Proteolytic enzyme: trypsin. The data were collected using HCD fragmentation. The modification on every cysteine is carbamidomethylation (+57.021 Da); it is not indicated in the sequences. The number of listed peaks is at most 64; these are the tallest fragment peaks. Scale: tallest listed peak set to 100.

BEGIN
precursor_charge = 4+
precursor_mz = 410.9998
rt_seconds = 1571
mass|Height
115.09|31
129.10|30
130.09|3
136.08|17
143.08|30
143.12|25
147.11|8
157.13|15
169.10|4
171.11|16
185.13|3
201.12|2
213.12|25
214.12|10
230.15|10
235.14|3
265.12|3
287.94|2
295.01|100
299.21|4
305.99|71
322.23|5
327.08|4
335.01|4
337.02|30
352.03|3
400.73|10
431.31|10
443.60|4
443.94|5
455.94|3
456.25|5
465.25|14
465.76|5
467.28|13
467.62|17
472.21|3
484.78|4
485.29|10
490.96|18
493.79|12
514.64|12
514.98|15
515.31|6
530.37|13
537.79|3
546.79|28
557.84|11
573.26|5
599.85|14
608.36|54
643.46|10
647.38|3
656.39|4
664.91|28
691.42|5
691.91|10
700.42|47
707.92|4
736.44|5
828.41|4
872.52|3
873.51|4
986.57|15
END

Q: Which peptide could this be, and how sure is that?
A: VAAAITKNNDLVRKK
Confidence in the match: 0.99

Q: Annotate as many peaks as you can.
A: 608.36 -> y10^2+; 700.42 -> y12^2+; 129.10 -> y1-18; 664.91 -> y11^2+; 143.12 -> a2; 490.96 -> y13^3+; 467.62 -> y12^3+ iso1; 171.11 -> b2; 514.98 -> y14^3+ iso1; 986.57 -> y8; 599.85 -> y10-17^2+; 530.37 -> y4; 467.28 -> y12^3+; 514.64 -> y14^3+; 493.79 -> y8^2+; 557.84 -> y9^2+; 214.12 -> internal-AAA; 691.91 -> y12-17^2+; 431.31 -> y3; 643.46 -> y5; 147.11 -> y1; 691.42 -> y12-18^2+; 322.23 -> y5^2+; 443.94 -> y11^3+ iso1; 656.39 -> y11-17^2+; 484.78 -> y8-18^2+; 443.60 -> y11^3+; 472.21 -> internal-KNND; 130.09 -> y1-17; 872.52 -> y7

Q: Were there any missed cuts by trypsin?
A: 3 left uncut: after K7, R13 and K14.

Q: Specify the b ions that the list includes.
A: b2.